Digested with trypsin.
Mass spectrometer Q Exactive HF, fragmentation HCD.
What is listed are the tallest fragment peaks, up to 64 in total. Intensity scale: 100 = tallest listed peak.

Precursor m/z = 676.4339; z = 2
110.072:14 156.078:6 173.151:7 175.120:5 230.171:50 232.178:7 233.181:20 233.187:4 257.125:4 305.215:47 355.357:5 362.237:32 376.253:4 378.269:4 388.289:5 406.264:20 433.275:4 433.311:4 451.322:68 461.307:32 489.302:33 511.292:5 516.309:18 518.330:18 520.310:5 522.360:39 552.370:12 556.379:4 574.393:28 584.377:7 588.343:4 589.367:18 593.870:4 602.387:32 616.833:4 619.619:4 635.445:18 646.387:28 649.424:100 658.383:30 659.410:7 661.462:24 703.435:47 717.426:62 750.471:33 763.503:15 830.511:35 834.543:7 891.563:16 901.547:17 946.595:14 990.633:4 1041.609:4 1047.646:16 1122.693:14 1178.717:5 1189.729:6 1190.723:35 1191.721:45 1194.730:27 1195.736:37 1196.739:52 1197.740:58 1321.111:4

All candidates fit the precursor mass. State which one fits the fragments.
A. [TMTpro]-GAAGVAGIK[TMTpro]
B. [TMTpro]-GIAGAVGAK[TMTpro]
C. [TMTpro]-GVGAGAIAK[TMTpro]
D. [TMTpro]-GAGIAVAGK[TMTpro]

C fits best.

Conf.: 99%
Peak annotations: 451.322 y1+, 522.360 y2+, 635.445 y3+, 763.503 y5+, 834.543 y6+, 891.563 y7+, 990.633 y8+, 362.237 b1+, 461.307 b2+, 518.330 b3+, 589.367 b4+, 646.387 b5+, 717.426 b6+, 830.511 b7+, 901.547 b8+, 433.311 a2+, 257.125 internal GAGA, 305.215 intact tag